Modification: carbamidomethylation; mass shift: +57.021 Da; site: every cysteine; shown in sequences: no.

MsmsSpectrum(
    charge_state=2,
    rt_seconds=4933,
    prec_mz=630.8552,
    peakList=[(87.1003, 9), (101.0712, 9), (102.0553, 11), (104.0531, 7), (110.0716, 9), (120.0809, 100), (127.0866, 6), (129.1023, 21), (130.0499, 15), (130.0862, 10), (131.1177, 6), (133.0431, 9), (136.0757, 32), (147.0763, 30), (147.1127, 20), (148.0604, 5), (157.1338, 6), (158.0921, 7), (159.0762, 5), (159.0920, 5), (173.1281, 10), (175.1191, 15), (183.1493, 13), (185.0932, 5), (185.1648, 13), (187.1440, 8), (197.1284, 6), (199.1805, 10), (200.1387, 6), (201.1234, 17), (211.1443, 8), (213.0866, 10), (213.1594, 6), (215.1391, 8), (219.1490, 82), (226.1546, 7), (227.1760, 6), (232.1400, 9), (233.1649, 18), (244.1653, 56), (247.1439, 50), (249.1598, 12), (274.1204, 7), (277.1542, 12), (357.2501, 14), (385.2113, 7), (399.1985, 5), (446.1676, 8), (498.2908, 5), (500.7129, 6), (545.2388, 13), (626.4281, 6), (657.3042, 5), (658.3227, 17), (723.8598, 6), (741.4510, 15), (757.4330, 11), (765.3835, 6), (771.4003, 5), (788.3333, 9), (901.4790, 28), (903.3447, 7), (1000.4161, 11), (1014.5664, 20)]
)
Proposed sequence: FVICN(deam)GLVIPK - 0.98
Molecular formula: C59H97N13O15S
Theoretical neutral mass: 1259.6948 Da
Matched intensity: 54%
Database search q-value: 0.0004
Species: Giardia intestinalis
Measured neutral mass: 1259.696 Da
Peak labels: immonium F at 120.08, a2 at 219.15, y2 at 244.17, b2 at 247.14, y8 at 901.48, y1-H2O at 129.10, y9 at 1014.57, y1 at 147.11, y7 at 741.45, y3 at 357.25, internal-IP-CO at 183.15, internal-VI-CO at 185.16, y1-NH3 at 130.09, immonium C(cam) at 133.04, internal-ICN(deam)G at 446.17, internal-IP at 211.14, internal-N(deam)GLV at 385.21, y2-H2O at 226.15, internal-IC at 274.12, internal-VI at 213.16, y6 at 626.43

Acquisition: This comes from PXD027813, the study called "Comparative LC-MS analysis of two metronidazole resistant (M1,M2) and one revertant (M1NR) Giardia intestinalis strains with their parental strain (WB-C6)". Organism: Giardia lamblia ATCC 50803. Trophozoites grown to 80% confluence in TYI-S-33, PBS-washed pellets lysed in octyl glucopyranoside/6 M urea, reduced, alkylated, on-filter trypsin digest; label-free 150 min C18 reversed-phase gradient on Q Exactive Plus Orbitrap. Experimental condition: material: trophozoite cells; medium: TYI-S-33; strain: WB-C6; genotype: parental, metronidazole sensitive. Enzyme: trypsin. Tandem mass spectra were obtained on Q Exactive Plus by means of HCD fragmentation.